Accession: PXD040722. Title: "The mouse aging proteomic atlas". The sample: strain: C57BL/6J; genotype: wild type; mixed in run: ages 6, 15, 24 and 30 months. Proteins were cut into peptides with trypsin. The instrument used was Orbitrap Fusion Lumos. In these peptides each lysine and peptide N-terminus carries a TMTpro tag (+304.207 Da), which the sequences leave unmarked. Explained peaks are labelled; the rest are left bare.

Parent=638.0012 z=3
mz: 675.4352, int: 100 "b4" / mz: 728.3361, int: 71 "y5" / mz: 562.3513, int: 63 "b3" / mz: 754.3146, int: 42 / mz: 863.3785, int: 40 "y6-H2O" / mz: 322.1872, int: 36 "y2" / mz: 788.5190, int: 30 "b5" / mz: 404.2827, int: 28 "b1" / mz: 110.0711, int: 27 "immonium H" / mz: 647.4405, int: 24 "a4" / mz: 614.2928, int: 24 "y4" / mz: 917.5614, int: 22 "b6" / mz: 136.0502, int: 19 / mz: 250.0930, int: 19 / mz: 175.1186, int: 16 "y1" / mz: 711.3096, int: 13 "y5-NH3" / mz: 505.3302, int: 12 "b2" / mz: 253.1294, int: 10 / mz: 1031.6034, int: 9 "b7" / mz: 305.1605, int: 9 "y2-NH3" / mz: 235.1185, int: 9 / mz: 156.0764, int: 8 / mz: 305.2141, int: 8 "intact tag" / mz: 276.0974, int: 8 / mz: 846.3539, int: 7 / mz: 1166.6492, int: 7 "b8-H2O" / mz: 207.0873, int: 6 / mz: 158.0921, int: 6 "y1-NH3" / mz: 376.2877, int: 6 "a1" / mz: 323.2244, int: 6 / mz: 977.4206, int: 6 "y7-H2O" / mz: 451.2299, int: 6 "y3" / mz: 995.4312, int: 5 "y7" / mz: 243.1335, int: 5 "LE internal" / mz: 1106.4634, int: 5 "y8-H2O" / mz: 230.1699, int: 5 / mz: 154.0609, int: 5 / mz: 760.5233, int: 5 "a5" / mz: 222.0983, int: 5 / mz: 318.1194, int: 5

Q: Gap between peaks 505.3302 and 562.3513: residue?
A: The difference is 57.0211, which corresponds to glycine (G), residue mass 57.0215.

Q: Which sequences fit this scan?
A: VTGLLENH[Oxidation]NYEFR
Conf.: 0.90

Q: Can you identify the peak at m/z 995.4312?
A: The ion y7 gives the peak at m/z 995.4312; it corresponds to the last 7 residues (NHNYEFR), charge 1+.

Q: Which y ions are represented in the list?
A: y1, y2, y3, y4, y5 and y7.